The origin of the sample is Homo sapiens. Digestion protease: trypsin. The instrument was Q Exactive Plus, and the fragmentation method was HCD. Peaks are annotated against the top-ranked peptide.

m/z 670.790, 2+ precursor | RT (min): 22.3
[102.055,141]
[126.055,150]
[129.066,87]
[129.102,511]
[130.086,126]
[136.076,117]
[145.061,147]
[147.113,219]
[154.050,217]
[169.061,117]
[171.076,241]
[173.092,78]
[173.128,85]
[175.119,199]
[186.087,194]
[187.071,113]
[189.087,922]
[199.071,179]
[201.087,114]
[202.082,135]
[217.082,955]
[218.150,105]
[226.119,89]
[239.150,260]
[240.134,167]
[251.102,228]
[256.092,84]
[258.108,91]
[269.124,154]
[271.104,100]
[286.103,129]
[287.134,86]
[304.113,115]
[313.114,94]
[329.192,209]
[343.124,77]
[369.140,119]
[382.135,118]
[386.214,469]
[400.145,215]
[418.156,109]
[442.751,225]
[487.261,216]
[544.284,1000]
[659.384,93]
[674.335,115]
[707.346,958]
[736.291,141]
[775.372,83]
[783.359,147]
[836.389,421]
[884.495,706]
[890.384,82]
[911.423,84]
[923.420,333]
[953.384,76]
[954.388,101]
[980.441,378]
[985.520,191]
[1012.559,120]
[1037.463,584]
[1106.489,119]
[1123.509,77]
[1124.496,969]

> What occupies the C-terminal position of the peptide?
Arginine, symbol R.

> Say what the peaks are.
102.055: E immonium, 136.076: Y immonium, 145.061: SG internal, 175.119: y1, 189.087: a2, 199.071: b2-H2O, 202.082: SGG internal, 217.082: b2, 286.103: b3-H2O, 304.113: b3, 329.192: y3, 343.124: b4-H2O, 386.214: y4, 400.145: b5-H2O, 418.156: b5, 487.261: y5, 544.284: y6, 707.346: y7, 836.389: y8, 923.420: y9, 980.441: y10, 1037.463: y11, 1106.489: y12-H2O, 1124.496: y12

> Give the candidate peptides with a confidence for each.
SESGGSEYGTGPGR (0.99)

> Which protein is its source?
Chromodomain-helicase-DNA-binding protein 3 (CHD3, Q12873), residues 88 to 101.